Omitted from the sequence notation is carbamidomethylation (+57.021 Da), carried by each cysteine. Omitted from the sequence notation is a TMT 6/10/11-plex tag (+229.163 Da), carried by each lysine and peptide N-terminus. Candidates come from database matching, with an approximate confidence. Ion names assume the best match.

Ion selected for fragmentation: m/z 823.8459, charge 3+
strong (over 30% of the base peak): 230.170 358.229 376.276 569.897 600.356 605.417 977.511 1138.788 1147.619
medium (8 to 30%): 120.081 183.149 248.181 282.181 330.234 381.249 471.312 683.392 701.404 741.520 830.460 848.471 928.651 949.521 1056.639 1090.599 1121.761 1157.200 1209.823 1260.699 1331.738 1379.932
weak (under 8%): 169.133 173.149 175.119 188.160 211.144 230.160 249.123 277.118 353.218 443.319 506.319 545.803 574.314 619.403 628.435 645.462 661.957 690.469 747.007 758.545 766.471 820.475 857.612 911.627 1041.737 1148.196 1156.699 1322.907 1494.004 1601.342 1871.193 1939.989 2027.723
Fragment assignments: y(1)+ = 376.276, y(3)+ = 645.462, y(4)+ = 758.545, y(5)+ = 857.612, y(6)+ = 928.651, y(7)+ = 1041.737, y(8)+ = 1138.788, y(8)++ = 569.897, y(9)+ = 1209.823, y(9)++ = 605.417, y(10)+ = 1322.907, y(10)++ = 661.957, y(11)+ = 1379.932, y(11)++ = 690.469, y(12)++ = 747.007, b(1)+ = 358.229, b(2)+ = 471.312, b(3)+ = 600.356, b(4)+ = 701.404, b(5)+ = 848.471, b(6)+ = 977.511, b(7)+ = 1090.599, b(8)+ = 1147.619, b(9)+ = 1260.699, b(10)+ = 1331.738, y(3)-NH3+ = 628.435, y(4)-NH3+ = 741.520, y(6)-NH3+ = 911.627, y(8)-NH3+ = 1121.761, b(4)-H2O+ = 683.392, b(5)-H2O+ = 830.460, a(1)+ = 330.234, a(2)+ = 443.319, a(5)+ = 820.475, a(6)+ = 949.521, PI-CO internal = 183.149, PI internal = 211.144, TF internal = 249.123, FE internal = 277.118, LAP internal = 282.181, APIA internal = 353.218, PIAV internal = 381.249, Imm-F = 120.081, whole tag = 230.170
Hits:
1) QLETFELGLAPIAVILRK, 0.99
Chemical formula: C110[13C]8H199N25[15N]2O29
Mass error: +0.9 ppm
Source protein: Dystonin (DST, Q03001)
Residues: 3434-3451
Residues whose order the peaks leave open: L16-R17

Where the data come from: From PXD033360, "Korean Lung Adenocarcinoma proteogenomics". The sample material stems from Homo sapiens. Sample conditions: material: lung tissue; clinical group: never-smoker lung adenocarcinoma without EGFR or ALK alteration; extract: tryptic peptides, high-pH reversed-phase fraction, global proteome; fraction: 3. Enzymatic digestion was performed using trypsin. Run on Q Exactive, fragmented with HCD.